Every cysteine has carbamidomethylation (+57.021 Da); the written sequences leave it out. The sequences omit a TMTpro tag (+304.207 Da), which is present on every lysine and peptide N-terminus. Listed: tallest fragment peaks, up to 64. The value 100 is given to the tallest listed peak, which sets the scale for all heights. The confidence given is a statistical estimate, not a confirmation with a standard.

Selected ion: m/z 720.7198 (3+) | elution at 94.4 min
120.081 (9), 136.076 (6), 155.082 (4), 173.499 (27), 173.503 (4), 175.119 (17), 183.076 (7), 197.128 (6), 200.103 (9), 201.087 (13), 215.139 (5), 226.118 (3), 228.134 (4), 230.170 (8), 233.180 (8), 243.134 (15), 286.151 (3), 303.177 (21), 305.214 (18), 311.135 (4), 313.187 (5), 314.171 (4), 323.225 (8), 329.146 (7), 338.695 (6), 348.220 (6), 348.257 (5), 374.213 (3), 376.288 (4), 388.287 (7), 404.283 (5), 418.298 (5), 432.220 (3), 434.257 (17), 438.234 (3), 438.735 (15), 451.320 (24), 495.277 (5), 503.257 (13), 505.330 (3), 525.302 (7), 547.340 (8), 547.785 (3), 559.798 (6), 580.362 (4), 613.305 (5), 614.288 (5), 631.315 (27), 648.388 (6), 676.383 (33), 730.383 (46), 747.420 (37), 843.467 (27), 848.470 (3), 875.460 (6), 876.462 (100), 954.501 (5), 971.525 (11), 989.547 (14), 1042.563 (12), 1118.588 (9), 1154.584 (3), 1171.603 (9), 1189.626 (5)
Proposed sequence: ELEAELEAQLVQAEQR
Estimated confidence: high, 99%
Modified residues: only the fixed ones
Elemental formula: C86[13C]7H155N23[15N]2O33
Monoisotopic mass: 2159.1395 Da
Mass error: -0.9 ppm
Backbone bonds with an ion: 15 of 15
Protein: Nuclear distribution protein nudE-like 1 (Ndel1, Q78PB6)
Protein's organism: Rattus norvegicus
Neutral mass: 2159.138 Da
Residues the ladder does not order: none
Labelled peaks:
175.12 y1
183.08 internal-EA-H2O
200.10 internal-AQ
201.09 internal-EA
215.14 internal-LE-CO
228.13 internal-VQ
243.13 internal-LE
286.15 y2-NH3
303.18 y2
305.21 tag ion
311.14 internal-EAQ-H2O
313.19 internal-AQL
314.17 internal-LEA
329.15 internal-EAQ
432.22 y3
434.26 b1
503.26 y4
547.34 b2
613.31 y5-H2O
614.29 y5-NH3
631.32 y5
648.39 a3
676.38 b3
730.38 y6
747.42 b4
843.47 y7
848.47 a5
876.46 b5
954.50 y8-NH3
971.53 y8
989.55 b6
1042.56 y9
1118.59 b7
1154.58 y10-NH3
1171.60 y10
1189.63 b8

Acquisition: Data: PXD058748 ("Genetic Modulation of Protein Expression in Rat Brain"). Derived from Rattus norvegicus. The sample: material: whole brain. The peptides come from proteins digested with trypsin. Instrument used: Orbitrap Fusion. Fragmentation used: HCD.